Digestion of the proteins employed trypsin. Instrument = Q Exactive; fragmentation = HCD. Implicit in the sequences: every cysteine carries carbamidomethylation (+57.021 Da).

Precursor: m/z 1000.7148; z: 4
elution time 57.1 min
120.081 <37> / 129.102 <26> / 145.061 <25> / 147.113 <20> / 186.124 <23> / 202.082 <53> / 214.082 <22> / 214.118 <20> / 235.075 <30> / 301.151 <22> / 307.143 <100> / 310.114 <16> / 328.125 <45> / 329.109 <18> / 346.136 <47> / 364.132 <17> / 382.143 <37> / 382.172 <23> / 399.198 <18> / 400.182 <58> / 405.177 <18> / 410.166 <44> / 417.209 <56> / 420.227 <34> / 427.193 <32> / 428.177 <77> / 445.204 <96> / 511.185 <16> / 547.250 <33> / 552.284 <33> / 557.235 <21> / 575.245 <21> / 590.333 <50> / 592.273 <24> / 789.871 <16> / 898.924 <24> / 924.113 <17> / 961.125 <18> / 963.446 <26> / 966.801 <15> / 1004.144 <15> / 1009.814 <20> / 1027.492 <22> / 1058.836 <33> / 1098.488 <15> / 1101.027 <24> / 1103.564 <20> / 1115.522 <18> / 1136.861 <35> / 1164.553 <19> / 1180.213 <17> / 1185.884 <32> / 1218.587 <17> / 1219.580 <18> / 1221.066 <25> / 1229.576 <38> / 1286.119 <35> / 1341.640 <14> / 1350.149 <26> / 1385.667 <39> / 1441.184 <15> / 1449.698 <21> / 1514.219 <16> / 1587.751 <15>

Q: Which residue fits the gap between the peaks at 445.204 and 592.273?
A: Taking the difference yields 147.069, in agreement with phenylalanine (F), residue mass 147.068.

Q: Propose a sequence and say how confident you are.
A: GSSNVFSM[Oxidation]FEQAQIQEFKEAFSCIDQNRDGIICK
Confidence: 0.99

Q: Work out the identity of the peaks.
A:
120.081: imm F
129.102: y1-H2O
145.061: b2
147.113: y1
186.124: internal NV-CO
202.082: internal SN
214.082: b3-H2O
214.118: internal NV
235.075: internal SM[Oxidation]
301.151: internal SNV
307.143: y2
328.125: b4-H2O
329.109: b4-NH3
346.136: b4
364.132: internal FSM[Oxidation]-H2O
382.143: internal FSM[Oxidation]
405.177: internal FEQ
417.209: a5
420.227: y3
427.193: b5-H2O
428.177: b5-NH3
445.204: b5
511.185: internal SM[Oxidation]FE
552.284: y9^2
575.245: b6-NH3
590.333: y5
592.273: b6
789.871: y13^2
898.924: y15^2
924.113: y23^3
963.446: y16^2
966.801: y24^3
1009.814: y25^3
1027.492: y17^2
1058.836: y26^3
1101.027: y18^2
1103.564: y9
1136.861: y28^3
1185.884: y29^3
1218.587: y10
1219.580: y10 M+1
1221.066: y20-NH3^2
1229.576: y20^2
1286.119: y21^2
1341.640: y22-NH3^2
1350.149: y22^2
1385.667: y23^2
1441.184: y24-NH3^2
1449.698: y24^2
1514.219: y25^2
1587.751: y26^2